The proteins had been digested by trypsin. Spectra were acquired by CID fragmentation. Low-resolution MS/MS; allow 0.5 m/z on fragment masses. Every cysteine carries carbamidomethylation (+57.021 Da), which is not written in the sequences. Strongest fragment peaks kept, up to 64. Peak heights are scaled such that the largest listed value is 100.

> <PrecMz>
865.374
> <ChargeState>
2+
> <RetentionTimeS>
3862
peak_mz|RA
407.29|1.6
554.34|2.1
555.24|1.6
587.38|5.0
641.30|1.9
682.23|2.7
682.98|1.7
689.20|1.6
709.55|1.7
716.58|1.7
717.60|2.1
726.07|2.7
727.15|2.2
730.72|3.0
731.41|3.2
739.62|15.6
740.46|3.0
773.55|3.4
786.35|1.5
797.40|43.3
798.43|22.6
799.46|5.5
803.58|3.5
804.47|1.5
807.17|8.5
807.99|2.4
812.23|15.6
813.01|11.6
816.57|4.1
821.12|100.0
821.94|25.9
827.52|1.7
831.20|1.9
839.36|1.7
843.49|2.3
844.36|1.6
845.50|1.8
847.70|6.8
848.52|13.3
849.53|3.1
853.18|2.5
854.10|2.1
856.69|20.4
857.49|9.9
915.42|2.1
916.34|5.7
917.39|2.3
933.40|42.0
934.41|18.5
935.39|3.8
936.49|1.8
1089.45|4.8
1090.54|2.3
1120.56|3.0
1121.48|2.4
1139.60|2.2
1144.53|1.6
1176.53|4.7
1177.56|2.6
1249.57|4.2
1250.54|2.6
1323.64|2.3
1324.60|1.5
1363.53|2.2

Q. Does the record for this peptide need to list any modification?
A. The answer is no.

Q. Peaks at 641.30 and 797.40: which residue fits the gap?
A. The observed gap, 156.10, agrees with the residue mass of arginine (R), 156.10.

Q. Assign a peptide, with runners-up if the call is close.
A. YDQFSRPPEENNYA 99%

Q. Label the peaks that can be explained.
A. 821.12 b13++; 797.40 b6; 933.40 y8; 798.43 b6 13C; 856.69 precursor-H2O++; 934.41 y8 13C; 739.62 b12++; 916.34 y8-NH3; 1089.45 y9; 1176.53 y10; 1249.57 b10; 1120.56 b9; 1250.54 b10 13C; 1177.56 y10 13C; 1121.48 b9 13C; 1090.54 y9 13C; 917.39 y8-NH3 13C; 1323.64 y11; 1363.53 b11; 554.34 b4; 915.42 y8-H2O; 641.30 b5; 1324.60 y11 13C

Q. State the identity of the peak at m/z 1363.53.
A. The ion at m/z 1363.53 is b11, corresponding to the first 11 residues (YDQFSRPPEEN), charge 1+.

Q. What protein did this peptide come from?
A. SH3 domain-containing protein (A0A8W8NMK0), residues 562 to 575; the same sequence is also encoded elsewhere (other genes: 2).

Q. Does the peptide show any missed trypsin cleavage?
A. Missed sites: 0.